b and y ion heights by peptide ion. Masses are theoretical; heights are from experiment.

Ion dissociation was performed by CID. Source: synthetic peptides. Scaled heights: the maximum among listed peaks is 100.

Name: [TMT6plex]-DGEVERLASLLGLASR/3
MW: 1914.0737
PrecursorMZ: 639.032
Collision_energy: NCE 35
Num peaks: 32
262.15 2 y2
333.19 3 y3
345.20 18 b1
402.22 4 b2
444.27 6 y9++
446.27 4 y4
458.24 27 b6++
500.81 4 y10++
503.29 40 y5
514.78 4 b7++
531.26 46 b3
550.30 10 b8++
578.86 67 y11++
593.82 14 b9++
616.38 30 y6
630.33 17 b4
650.36 21 b10++
692.92 75 y13++
706.90 27 b11++
729.46 13 y7
735.41 100 b12++
757.44 2 y14++
759.37 33 b5
785.95 94 y15++
791.95 57 b13++
816.49 27 y8
827.47 47 b14++
870.99 26 b15++
887.53 26 y9
1000.61 26 y10
1299.71 1 b10
1469.82 1 b12

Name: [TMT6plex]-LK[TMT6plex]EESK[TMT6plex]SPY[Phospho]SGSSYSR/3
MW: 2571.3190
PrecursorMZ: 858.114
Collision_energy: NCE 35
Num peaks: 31
262.15 1 y2
343.25 3 b1
350.76 1 b2++
415.28 3 b3++
425.21 3 y3
479.80 5 b4++
493.68 1 y8++
512.25 6 y4
523.32 2 b5++
542.21 1 y9++
599.28 4 y5
656.30 6 y6
700.51 10 b2
701.95 41 b6++
743.33 8 y7
745.46 100 b7++
764.36 8 y11++
793.99 8 b8++
807.87 34 y12++
829.55 18 b3
915.50 4 b9++
958.60 25 b4
986.36 4 y8
987.53 10 b11++
1031.05 3 b12++
1045.63 5 b5
1083.41 59 y9
1115.54 9 y15++
1156.09 6 b14++
1170.45 27 y10
1199.61 23 b15++

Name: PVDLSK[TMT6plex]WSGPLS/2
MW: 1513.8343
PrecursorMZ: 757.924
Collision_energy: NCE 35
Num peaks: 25
312.16 53 b3
316.19 51 y3
373.21 57 y4
425.24 22 b4
435.27 10 b6++
460.24 39 y5
502.29 4 y7++
512.27 16 b5
528.31 20 b7++
545.81 4 y8++
600.33 10 b9++
602.35 12 y9++
646.32 63 y6
648.86 75 b10++
659.86 6 y10++
709.40 16 y11++
869.53 100 b6
1003.58 35 y7
1055.61 82 b7
1090.61 33 y8
1142.64 61 b8
1199.66 39 b9
1203.69 8 y9
1296.71 2 b10
1318.72 8 y10

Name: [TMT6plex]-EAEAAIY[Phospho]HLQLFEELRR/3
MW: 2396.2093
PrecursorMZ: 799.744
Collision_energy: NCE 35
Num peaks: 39
287.18 4 y4++
331.22 6 y2
359.21 21 b1
425.23 10 y6++
430.25 16 b2
444.30 15 y3
481.77 23 y7++
545.80 35 y8++
559.29 24 b3
573.35 45 y4
597.77 28 b8++
602.35 49 y9++
630.33 30 b4
654.32 39 b9++
670.88 35 y10++
701.37 49 b5
702.39 81 y5
718.34 100 b10++
774.89 90 b11++
792.39 9 y11++
814.45 27 b6
848.42 26 b12++
849.46 32 y6
884.45 20 y13++
912.94 42 b13++
919.97 15 y14++
962.54 16 y7
977.46 67 b14++
984.49 7 y15++
1020.01 14 y16++
1034.01 11 b15++
1057.48 48 b7
1090.60 13 y8
1112.06 39 b16++
1194.54 11 b8
1203.68 9 y9
1307.62 8 b9
1340.74 4 y10
1435.68 5 b10

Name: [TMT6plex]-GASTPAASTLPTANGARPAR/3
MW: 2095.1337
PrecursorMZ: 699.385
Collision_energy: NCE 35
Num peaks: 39
250.16 2 y4++
285.68 2 y5++
287.19 12 b1
314.19 5 y6++
343.21 43 y3
358.23 45 b2
371.21 5 y7++
406.73 7 y8++
445.26 23 b3
457.25 3 y9++
499.31 3 y4
505.78 57 y10++
546.31 100 b4
562.32 33 y11++
570.35 3 y5
612.84 15 y12++
627.37 10 y6
643.36 3 b5
656.36 22 y13++
691.88 5 y14++
714.40 60 b6
727.40 5 y15++
741.41 10 y7
775.92 88 y16++
785.44 52 b7
812.45 7 y8
826.45 17 y17++
869.96 45 y18++
872.47 27 b8
877.47 83 b17++
905.48 22 y19++
913.50 7 y9
926.00 15 b18++
961.52 92 b19++
973.52 47 b9
1010.55 72 y10
1086.60 40 b10
1123.63 7 y11
1224.68 2 y12

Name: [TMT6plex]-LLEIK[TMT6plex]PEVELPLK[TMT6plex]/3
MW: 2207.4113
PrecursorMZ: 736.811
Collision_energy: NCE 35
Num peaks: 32
293.71 2 y3++
343.25 12 b1
376.28 18 y1
456.34 9 b2
489.36 4 y2
528.83 75 y7++
576.89 5 b6++
585.38 22 b3
586.41 89 y3
641.41 70 b7++
690.95 29 b8++
698.46 11 b4
699.50 26 y4
755.47 55 b9++
755.98 51 y9++
812.01 6 b10++
812.53 100 y10++
828.54 14 y5
860.54 5 b11++
877.05 21 y11++
917.08 7 b12++
927.61 19 y6
933.59 41 y12++
1055.72 6 b5
1056.65 4 y7
1152.78 2 b6
1153.70 39 y8
1281.82 2 b7
1509.93 2 b9
1510.96 2 y9
1623.01 4 b10
1624.04 2 y10

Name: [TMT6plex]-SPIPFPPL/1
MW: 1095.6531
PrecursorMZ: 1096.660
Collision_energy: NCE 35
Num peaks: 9
317.20 2 b1
326.21 8 y3
527.34 41 b3
570.33 9 y5
624.39 3 b4
771.46 100 b5
780.47 14 y7
868.51 4 b6
965.57 6 b7